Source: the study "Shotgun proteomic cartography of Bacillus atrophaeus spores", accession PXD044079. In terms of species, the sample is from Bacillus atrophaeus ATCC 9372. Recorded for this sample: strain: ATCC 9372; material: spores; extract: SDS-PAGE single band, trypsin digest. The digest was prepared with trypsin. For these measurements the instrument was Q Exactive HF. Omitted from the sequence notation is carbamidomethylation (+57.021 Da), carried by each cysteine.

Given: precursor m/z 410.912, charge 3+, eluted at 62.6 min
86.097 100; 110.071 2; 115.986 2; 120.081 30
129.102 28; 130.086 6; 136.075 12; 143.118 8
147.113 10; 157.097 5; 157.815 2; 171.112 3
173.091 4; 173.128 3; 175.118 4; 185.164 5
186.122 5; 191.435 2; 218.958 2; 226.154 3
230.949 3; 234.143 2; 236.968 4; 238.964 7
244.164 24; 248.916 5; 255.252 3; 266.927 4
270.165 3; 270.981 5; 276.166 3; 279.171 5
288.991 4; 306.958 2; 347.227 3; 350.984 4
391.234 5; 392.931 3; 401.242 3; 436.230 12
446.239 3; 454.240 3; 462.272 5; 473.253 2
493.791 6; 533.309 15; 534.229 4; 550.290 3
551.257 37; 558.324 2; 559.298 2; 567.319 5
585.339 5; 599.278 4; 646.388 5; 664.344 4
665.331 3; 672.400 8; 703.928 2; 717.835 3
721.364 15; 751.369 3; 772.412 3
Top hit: GKQGTILAAFPK (prob. 99%)
Elemental formula: C57H95N15O15 | Intensity explained: 51% | Bonds covered: 7 of 11 | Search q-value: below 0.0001 | From protein: Large ribosomal subunit protein uL24 (rplX, A0ABM5M3N0) | Residues: 18-29 | Species: Bacillus atrophaeus | Order taken from the database: G1-K2, Q3-I6
Interpreted peaks: 86.10 [immonium L/I], 120.08 [immonium F], 129.10 [y(1)-H2O], 130.09 [y(1)-NH3], 147.11 [y(1)], 186.12 [b(2)], 226.15 [y(2)-H2O], 244.16 [y(2)], 391.23 [y(3)], 454.24 [b(5)-H2O], 462.27 [y(4)], 533.31 [y(5)], 567.32 [b(6)-H2O], 585.34 [b(6)], 646.39 [y(6)]